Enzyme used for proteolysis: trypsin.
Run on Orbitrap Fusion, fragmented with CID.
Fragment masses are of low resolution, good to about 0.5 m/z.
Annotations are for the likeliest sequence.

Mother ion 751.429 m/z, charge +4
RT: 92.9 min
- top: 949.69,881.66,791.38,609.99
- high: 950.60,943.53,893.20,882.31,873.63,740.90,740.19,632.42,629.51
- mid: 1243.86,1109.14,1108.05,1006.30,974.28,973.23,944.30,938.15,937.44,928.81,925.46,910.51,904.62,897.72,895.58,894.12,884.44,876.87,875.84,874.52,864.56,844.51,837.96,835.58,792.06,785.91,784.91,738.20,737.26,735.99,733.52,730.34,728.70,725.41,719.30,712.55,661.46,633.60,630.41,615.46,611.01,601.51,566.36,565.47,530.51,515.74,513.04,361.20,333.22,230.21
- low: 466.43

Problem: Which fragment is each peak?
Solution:
632.42  y6
609.99  y9^2+ +NK[+229.1629]D
873.63  y14^2+
937.44  y15^2+ +Q
973.23  y16^2+ +A
881.66  y21^3+
361.20  b1 +[+229.1629]-M
565.47  b7^2+
629.51  b8^2+ +Q
784.91  b11^2+ +PTI
835.58  b12^2+ +T
893.20  b13^2+ +D
949.69  b14^2+ +N
791.38  b16^3+ +K[+229.1629]D
943.53  b21^3+
730.34  y7-NH3
333.22  a1
875.84  y21-H2O^3+ or y21-NH3^3+
633.60  y6 13C

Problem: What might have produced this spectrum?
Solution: [+229.1629]-MPSGK[+229.1629]VAQPTITDNK[+229.1629]DGTVTVR (very strong, 99%)

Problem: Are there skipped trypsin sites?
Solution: 2; cleavage was missed after K5 and K15.